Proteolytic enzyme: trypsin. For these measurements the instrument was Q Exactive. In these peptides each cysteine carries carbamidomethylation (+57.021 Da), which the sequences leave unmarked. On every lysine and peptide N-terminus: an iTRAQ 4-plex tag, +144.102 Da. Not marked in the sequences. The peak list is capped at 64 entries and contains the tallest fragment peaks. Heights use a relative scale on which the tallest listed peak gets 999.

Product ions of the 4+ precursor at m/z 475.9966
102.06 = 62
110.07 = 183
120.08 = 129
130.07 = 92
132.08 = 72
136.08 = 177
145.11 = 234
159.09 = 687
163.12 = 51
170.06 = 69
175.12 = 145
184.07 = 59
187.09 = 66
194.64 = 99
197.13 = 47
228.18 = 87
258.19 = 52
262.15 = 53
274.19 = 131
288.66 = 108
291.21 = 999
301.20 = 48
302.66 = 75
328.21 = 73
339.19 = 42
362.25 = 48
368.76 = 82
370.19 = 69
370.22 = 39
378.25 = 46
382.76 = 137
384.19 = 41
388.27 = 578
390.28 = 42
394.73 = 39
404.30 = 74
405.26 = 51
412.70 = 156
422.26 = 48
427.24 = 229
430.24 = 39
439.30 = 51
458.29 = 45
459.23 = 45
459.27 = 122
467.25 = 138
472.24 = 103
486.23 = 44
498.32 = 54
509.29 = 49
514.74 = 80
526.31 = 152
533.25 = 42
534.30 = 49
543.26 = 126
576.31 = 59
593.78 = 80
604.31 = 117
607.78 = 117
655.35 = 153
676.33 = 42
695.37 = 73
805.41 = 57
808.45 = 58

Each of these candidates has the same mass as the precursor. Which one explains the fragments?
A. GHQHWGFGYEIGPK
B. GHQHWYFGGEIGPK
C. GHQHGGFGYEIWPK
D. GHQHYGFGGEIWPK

Which one? D, GHQHYGFGGEIWPK. Matches (b and y ions) = 9 for A, 9 for B, 9 for C and 13 for D.

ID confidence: 99%
Fragment ions:
imm. E 102.06
imm. H 110.07
imm. F 120.08
imm. Y 136.08
tag ion 145.11
imm. W 159.09
y2(2+) 194.64
y1-NH3 274.19
y1 291.21
b4(2+) 302.66
b2 339.19
b5(2+) 384.19
y2 388.27
b6(2+) 412.70
b3 467.25
b7(2+) 486.23
b8(2+) 514.74
b9(2+) 543.26
a4 576.31
b4 604.31
b10(2+) 607.78